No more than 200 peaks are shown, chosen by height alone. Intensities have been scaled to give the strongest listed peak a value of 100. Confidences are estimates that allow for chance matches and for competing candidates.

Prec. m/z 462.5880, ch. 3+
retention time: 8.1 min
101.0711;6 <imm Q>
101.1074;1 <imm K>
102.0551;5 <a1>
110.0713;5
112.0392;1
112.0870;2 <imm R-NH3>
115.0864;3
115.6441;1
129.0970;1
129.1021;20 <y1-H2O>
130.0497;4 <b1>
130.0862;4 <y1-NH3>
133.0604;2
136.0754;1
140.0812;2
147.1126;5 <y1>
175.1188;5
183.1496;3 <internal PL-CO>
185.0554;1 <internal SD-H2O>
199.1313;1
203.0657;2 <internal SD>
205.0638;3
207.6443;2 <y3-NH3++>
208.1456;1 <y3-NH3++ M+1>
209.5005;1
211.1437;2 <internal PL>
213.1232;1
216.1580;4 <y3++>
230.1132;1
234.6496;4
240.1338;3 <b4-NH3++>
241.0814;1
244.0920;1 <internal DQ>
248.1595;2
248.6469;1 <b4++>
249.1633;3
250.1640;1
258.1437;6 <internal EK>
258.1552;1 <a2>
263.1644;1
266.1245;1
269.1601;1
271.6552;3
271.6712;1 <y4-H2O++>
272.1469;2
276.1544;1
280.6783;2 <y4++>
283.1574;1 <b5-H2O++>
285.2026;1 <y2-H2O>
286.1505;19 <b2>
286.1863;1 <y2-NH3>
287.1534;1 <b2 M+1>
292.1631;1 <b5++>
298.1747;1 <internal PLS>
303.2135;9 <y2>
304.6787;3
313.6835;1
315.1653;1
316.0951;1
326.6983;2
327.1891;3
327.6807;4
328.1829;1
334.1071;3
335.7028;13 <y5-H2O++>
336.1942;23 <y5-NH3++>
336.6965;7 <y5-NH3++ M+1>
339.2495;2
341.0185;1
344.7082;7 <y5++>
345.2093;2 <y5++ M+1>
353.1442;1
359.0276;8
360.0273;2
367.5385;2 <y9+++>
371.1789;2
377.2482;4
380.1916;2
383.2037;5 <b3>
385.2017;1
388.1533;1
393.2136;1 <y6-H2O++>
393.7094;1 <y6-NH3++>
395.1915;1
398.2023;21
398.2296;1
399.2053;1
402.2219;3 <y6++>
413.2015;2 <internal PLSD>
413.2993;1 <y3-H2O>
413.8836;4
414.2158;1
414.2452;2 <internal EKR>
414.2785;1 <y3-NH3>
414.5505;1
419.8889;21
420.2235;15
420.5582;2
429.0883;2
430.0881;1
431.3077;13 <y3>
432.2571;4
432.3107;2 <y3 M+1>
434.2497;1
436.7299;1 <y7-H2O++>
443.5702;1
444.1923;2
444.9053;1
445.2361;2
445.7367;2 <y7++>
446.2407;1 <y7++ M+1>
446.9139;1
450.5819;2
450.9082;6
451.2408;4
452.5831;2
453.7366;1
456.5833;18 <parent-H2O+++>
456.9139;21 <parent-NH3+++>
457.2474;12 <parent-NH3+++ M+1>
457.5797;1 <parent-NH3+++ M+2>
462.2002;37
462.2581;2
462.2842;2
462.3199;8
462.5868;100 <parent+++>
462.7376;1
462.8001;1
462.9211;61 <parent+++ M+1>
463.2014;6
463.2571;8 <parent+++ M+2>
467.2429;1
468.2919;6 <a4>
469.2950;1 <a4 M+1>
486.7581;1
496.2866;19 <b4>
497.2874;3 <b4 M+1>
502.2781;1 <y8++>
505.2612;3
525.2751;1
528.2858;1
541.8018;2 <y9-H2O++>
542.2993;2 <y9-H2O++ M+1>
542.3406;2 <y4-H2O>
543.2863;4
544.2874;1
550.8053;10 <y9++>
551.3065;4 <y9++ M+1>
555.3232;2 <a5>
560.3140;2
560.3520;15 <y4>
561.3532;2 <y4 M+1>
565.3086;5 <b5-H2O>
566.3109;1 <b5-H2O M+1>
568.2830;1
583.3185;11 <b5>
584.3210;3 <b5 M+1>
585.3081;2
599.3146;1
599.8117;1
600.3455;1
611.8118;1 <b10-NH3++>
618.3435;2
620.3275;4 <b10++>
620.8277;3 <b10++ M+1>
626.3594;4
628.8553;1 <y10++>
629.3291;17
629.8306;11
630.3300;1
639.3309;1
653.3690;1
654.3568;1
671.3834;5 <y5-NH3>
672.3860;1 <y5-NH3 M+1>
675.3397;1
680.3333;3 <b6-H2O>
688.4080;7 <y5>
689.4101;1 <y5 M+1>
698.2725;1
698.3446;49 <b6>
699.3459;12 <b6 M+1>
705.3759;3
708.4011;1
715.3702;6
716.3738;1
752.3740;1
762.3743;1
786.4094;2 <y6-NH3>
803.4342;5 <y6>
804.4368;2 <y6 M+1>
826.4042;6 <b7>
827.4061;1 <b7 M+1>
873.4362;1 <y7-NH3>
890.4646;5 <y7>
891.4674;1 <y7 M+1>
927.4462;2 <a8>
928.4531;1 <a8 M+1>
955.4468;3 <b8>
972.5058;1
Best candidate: [Acetyl]-SRPLSDQEKRK
Confidence in the match: high, 99%
Other candidates: -
Precursor error: -0.1 ppm
Intensity explained: 67%
Bonds covered: 10 of 10
Neutral mass: 1384.742 Da
Stretches of unproven order: none

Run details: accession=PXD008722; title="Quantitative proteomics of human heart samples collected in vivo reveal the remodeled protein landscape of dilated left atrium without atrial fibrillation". The sample derives from Homo sapiens. Recorded for this sample: material: right atrium biopsy; clinical group: mitral valve regurgitation; fraction: 11. The digestion used trypsin. Instrument: Q Exactive (fragmentation by HCD).